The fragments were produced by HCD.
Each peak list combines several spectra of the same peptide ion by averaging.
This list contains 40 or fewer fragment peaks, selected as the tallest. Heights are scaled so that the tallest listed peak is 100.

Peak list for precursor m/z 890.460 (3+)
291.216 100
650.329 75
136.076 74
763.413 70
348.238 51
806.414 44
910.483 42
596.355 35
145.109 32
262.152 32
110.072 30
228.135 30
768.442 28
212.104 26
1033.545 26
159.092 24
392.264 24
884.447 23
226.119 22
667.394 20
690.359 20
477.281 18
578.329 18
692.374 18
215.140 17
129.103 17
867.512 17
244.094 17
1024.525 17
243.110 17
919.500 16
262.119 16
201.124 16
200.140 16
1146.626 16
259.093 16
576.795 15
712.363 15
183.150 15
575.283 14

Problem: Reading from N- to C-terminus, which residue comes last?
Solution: Lysine, i.e. K.

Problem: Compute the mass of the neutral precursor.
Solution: The value is 2668.358 Da, the product of (m/z − 1.00728) and 3.

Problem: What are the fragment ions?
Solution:
  291.216 y1 +K(itraq4)
  348.238 y2 +G
  477.281 y3 +E
  578.329 y4 +T
  692.374 y5 +N
  806.414 y6 +N
  919.500 y7 +I
  1033.545 y8 +N
  1146.626 y9 +I
  712.363 y17³⁺
  650.329 b4
  763.413 b5 +L
  910.483 b6 +F
  1024.525 b7 +N
  200.140 internal LN-CO
  228.135 internal LN
  243.110 internal NQ
  259.093 internal EE
  262.119 internal FN
  136.076 imm(Y)
  145.109 cleaved tag

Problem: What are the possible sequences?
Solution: (itraq4)-YLNDLFNQEEIININNTEGK(itraq4)
Certainty: confident